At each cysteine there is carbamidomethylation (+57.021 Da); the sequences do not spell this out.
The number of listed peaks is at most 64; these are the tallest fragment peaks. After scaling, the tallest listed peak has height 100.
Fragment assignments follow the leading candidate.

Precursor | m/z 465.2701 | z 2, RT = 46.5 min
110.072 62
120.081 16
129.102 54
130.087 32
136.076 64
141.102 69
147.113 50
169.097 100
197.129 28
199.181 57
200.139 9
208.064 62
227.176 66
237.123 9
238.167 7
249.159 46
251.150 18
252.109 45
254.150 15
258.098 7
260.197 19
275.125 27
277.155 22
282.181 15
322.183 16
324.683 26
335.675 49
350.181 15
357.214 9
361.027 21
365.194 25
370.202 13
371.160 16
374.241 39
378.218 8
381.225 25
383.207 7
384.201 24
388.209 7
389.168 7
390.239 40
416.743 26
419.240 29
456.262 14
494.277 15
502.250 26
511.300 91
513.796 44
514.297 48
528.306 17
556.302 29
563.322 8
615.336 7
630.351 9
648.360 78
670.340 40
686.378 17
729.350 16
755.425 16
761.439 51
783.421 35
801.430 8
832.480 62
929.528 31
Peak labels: y1 +K 147.113; y2 +L 260.197; y3 +N 374.241; y4 +H 511.300; y5 +H 648.360; y5++ 324.683; y6 +L 761.439; y6++ 381.225; y7 +A 832.480; y7++ 416.743; b2 +PA 169.097; b3 +L 282.181; b4 +H 419.240; b5 +H 556.302; b6 +N 670.340; b6++ 335.675; b7 +L 783.421; y1-H2O 129.102; y1-NH3 130.087; y3-NH3 357.214; y4-NH3 494.277; b7-H2O++ 383.207; a2 141.102; a5 528.306; p-H2O++ 456.262; p 929.528; internal-LH 251.150; internal-HN 252.109; internal-HH 275.125; internal-HNL 365.194; internal-LHH 388.209; internal-HHN 389.168; internal-LHHN 502.250; imm H 110.072
Best hit: PALHHNLK - 99%
Modified residues: none | Intensity explained: 63% | Protein match: Serine/threonine-protein kinase Nek10 (NEK10, Q6ZWH5) | Residues: 1050-1057 | Protein's organism: Homo sapiens

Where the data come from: The specimen is from Homo sapiens. MS2 fragmentation method: HCD.